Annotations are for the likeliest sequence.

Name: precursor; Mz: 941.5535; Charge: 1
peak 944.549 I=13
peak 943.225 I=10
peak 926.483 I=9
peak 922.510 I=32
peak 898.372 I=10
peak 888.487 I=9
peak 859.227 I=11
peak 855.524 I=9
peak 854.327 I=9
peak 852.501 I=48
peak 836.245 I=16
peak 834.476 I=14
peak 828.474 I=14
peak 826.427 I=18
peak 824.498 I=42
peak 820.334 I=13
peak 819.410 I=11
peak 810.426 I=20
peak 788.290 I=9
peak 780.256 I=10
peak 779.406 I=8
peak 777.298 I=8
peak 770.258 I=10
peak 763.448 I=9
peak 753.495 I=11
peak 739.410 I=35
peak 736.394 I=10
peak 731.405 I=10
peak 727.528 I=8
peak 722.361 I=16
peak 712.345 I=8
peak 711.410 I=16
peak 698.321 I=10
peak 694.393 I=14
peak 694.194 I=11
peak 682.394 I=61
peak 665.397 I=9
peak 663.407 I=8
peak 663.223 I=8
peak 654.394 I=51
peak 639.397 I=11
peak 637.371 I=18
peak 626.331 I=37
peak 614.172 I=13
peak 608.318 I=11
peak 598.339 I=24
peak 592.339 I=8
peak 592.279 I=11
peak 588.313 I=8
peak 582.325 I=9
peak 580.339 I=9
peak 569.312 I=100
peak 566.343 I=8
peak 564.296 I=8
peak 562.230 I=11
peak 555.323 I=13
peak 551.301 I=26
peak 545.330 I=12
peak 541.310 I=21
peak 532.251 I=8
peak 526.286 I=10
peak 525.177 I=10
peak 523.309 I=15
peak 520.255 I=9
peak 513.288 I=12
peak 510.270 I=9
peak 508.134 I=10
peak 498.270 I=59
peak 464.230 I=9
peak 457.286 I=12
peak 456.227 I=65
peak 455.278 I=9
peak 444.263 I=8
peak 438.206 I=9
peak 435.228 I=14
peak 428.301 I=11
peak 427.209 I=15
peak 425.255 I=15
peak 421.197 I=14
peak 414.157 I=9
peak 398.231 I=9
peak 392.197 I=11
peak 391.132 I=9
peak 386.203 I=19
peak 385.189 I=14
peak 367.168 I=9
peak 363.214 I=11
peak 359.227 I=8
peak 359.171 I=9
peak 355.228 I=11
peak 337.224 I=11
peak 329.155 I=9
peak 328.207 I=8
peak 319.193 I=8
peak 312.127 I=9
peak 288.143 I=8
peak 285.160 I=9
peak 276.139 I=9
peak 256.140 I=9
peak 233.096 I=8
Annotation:
| m/z | ion |
|---|---|
| 545.33 | y6 |
| 731.41 | y7 +W |
| 828.47 | y8 +P |
| 498.27 | b4 |
| 569.31 | b5 +A |
| 682.39 | b6 +L |
| 739.41 | b7 +G |
| 852.50 | b8 +L |
| 551.30 | b5-H2O |
| 834.48 | b8-H2O |
| 541.31 | a5 |
| 654.39 | a6 |
| 711.41 | a7 |
| 824.50 | a8 |
| 359.17 | int(WTA) |
| 385.19 | int(PWT) |
| 456.23 | int(PWTA) |
| 626.33 | int(PWTALG) |
Proposed peptides:
- LPWTALGLA	0.60
- PWTALGLAL	0.40
The fragments do not clearly separate these candidates.

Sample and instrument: Sample from Homo sapiens. Conditions of this sample: material: pancreatic islets; clinical group: non-diabetic donor; treatment: none (untreated); extract: HLA class I-bound peptides (W6/32 immunoprecipitation). Digestion: none; peptides measured without protease treatment. Measurements were performed with timsTOF SCP as the instrument.